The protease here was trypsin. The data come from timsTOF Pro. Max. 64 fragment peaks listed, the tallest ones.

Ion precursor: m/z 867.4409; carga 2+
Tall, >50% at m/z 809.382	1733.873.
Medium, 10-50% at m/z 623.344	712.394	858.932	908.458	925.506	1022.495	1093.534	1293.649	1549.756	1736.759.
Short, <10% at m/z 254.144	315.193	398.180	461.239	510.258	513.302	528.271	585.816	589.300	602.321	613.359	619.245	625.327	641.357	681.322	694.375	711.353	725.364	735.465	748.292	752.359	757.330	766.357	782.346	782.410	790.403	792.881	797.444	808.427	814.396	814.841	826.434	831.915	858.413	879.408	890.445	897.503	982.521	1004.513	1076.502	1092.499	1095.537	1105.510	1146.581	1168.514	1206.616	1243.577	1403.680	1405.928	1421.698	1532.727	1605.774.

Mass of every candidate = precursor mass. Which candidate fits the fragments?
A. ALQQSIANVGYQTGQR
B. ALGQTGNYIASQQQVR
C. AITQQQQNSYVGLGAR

Select A (ALQQSIANVGYQTGQR). Matched b and y ions per candidate: 19 for A, 4 for B and 2 for C.

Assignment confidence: 0.99
What each peak is:
461.239: y4
589.300: y5
752.359: y6
809.382: y7
908.458: y8
1022.495: y9
1093.534: y10
1206.616: y11
1293.649: y12
1421.698: y13
711.353: y13++
1549.756: y14
831.915: y15++
528.271: b5
641.357: b6
712.394: b7
826.434: b8
925.506: b9
982.521: b10
890.445: y8-H2O
1076.502: y10-NH3
1403.680: y13-H2O
1532.727: y14-NH3
510.258: b5-H2O
623.344: b6-H2O
694.375: b7-H2O
808.427: b8-H2O
613.359: a6
897.503: a9
858.932: p-NH3++
1733.873: p